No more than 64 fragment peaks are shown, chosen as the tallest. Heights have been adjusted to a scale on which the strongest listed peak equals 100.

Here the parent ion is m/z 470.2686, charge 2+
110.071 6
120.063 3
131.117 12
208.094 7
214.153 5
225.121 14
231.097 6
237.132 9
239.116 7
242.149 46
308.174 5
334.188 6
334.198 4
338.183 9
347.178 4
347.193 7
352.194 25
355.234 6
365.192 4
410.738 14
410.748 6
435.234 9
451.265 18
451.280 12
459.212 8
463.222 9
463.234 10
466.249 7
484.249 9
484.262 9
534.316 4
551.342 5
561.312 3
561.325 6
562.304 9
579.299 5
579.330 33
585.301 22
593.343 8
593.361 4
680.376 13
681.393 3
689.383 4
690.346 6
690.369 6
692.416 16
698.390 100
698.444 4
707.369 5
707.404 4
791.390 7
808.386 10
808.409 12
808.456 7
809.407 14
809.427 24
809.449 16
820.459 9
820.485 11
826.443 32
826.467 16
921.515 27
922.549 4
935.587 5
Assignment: IQLTHVQT
Reliability: confident, 99%
Molecular formula: C41H70N12O13 | Error: +4.4 ppm | Matched intensity: 55% | Bond coverage: 7 of 7 | Neutral mass: 938.523 Da | Residues the ladder does not order: none
Explained peaks: 110.071: Imm-H, 120.063: y1, 214.153: a2, 225.121: b2-NH3, 231.097: y2-NH3, 237.132: internal HV, 239.116: internal TH, 242.149: b2, 334.188: internal LTH-H2O, 338.183: internal THV, 347.193: y3, 352.194: internal LTH, 355.234: b3, 365.192: internal HVQ, 410.738: b7^2+, 451.265: internal LTHV, 466.249: y4-H2O, 484.249: y4, 585.301: y5, 593.343: b5, 680.376: y6-H2O, 692.416: b6, 698.390: y6, 809.407: y7-NH3, 820.459: b7, 826.443: y7

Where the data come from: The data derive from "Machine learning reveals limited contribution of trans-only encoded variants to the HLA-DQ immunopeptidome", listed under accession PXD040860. Sample species: Homo sapiens. No protease was used to prepare these peptides. Spectra were acquired on TripleTOF 5600.